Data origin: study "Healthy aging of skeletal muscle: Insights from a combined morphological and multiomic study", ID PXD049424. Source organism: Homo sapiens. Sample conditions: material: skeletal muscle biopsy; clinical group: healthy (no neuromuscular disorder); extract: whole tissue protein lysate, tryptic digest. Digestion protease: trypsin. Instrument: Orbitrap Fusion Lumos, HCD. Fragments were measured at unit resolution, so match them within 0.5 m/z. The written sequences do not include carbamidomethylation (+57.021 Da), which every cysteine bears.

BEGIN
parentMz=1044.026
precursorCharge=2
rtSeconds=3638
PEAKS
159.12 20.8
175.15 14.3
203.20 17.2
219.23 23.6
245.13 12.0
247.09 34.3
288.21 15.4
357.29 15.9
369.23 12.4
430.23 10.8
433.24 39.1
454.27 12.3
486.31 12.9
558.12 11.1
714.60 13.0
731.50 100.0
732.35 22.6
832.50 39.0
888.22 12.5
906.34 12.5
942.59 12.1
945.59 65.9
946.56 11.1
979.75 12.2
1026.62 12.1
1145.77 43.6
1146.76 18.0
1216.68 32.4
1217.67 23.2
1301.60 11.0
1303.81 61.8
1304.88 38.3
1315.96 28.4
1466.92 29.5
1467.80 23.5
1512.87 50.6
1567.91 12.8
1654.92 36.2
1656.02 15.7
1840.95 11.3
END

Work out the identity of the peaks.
{"175.15": "y1", "731.50": "y7", "832.50": "y8", "945.59": "y9", "1145.77": "y11", "1216.68": "y12", "1303.81": "y13", "1466.92": "y14", "1567.91": "y15", "1654.92": "y16", "1840.95": "y17", "247.09": "b2", "433.24": "b3", "942.59": "b8", "357.29": "y3-H2O", "1026.62": "y10-H2O", "219.23": "a2", "159.12": "W immonium", "732.35": "y7 isotope", "946.56": "y9 isotope", "1146.76": "y11 isotope", "1217.67": "y12 isotope", "1304.88": "y13 isotope", "1467.80": "y14 isotope", "1656.02": "y16 isotope"}

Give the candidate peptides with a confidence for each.
M(+15.99)VWSTYSATVLTPGTTVTR (99%)

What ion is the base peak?
The signal at m/z 731.50 is annotated y7: the last 7 residues (PGTTVTR), charge 1+.

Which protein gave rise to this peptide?
Titin (TTN, Q8WZ42), residues 19268 to 19286.